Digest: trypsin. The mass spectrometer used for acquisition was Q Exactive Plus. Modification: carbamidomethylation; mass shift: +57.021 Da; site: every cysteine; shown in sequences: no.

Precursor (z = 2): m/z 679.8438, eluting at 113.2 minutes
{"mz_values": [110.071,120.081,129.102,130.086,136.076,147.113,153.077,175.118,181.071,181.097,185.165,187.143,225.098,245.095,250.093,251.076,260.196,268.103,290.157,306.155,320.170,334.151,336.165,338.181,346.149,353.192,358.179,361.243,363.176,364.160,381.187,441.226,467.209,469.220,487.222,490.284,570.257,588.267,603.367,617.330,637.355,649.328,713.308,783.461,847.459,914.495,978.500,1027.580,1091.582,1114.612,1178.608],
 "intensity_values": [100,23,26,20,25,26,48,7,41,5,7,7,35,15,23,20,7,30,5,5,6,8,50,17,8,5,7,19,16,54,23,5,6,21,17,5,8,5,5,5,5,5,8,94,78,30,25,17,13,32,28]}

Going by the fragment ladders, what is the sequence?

Neutral mass 1357.673 Da (precursor m/z 679.8438, 2+).

y series, C-terminal end first, starting from the mass of water plus a proton (19.018):
y1 147.113: +128.095 = K
y2 260.196: +113.083 = L/I
y3 361.243: +101.047 = T
y4 490.284: +129.041 = E
y5 603.367: +113.083 = L/I
y7 847.459: +244.092 = possibly M(+15.99) + P (order not shown)
y8 978.500: +131.041 = M
y9 1091.582: +113.082 = L/I
y10 1178.608: +87.026 = S
What remains between the final y ion and the whole peptide (MH+)? 180.07 = H with the terminal +43.01

Here is the b series, read from the N-terminus and starting from a proton (1.007):
b1 181.071: +180.064 = H with the terminal +43.01
b2 268.103: +87.032 = S
b3 381.187: +113.084 = L/I

From these steps alone: [Carbamyl]-HSLM(244.092 Da)LETLK. Each L may be isoleucine.

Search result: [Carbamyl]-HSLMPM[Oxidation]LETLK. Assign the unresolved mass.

244.092: PM[Oxidation], 244.088 by calculation
The peptide's calculated mass is 1357.673 Da.

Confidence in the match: strong, 85%
Matched peaks:
110.07 → immonium H
783.46 → y7-CH4SO
847.46 → y7
153.08 → a1
181.07 → b1
1114.61 → y10-CH4SO
268.10 → b2
914.50 → y8-CH4SO
1178.61 → y10
129.10 → y1-H2O
147.11 → y1
978.50 → y8
250.09 → b2-H2O
381.19 → b3
130.09 → y1-NH3
361.24 → y3
1027.58 → y9-CH4SO
487.22 → PM[Oxidation]LE internal
363.18 → b3-H2O
245.10 → PM[Oxidation] internal
1091.58 → y9
358.18 → PM[Oxidation]L internal
260.20 → y2
490.28 → y4
588.27 → PM[Oxidation]LET internal
603.37 → y5
353.19 → a3